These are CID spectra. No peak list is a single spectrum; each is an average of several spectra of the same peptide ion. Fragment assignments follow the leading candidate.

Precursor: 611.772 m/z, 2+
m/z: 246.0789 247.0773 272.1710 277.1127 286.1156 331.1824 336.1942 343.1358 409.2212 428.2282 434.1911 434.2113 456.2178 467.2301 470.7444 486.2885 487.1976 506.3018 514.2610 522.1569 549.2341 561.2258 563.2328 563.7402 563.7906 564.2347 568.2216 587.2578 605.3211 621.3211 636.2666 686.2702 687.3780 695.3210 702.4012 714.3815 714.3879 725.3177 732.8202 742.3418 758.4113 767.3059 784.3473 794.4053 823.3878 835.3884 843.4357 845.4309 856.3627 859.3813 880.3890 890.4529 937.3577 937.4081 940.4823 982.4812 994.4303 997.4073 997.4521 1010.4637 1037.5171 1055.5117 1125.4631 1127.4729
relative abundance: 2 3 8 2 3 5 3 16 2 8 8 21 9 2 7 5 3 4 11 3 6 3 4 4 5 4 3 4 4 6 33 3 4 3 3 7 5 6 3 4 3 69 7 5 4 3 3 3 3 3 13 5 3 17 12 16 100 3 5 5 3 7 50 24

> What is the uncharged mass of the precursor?
Evaluating 2 × (m/z − 1.00728) gives 1221.529 Da.

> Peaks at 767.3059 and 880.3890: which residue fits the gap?
Here the gap is 113.0831, a match for leucine or isoleucine (L/I) with its residue mass of 113.0841.

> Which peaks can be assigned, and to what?
434.2113: y4, 549.2341: y5 +D, 636.2666: y6 +S, 767.3059: y7 +M, 880.3890: y8 +I, 937.4081: y9 +G, 994.4303: y10 +G, 1125.4631: y11 +M, 563.2328: y11^2, 286.1156: b3 +PMG, 343.1358: b4 +G, 456.2178: b5 +I, 587.2578: b6 +M, 428.2282: a5, 563.7402: y11^2 13C, 564.2347: y11^2 13C2

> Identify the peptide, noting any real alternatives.
PMGGIMSDMGAR
Reliability: 99%

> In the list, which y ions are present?
y4, y5, y6, y7, y8, y9, y10 and y11.

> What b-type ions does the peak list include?
b3, b4, b5 and b6.

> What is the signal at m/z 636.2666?
You are looking at y6 at m/z 636.2666, which corresponds to the last 6 residues (SDMGAR), charge 1+.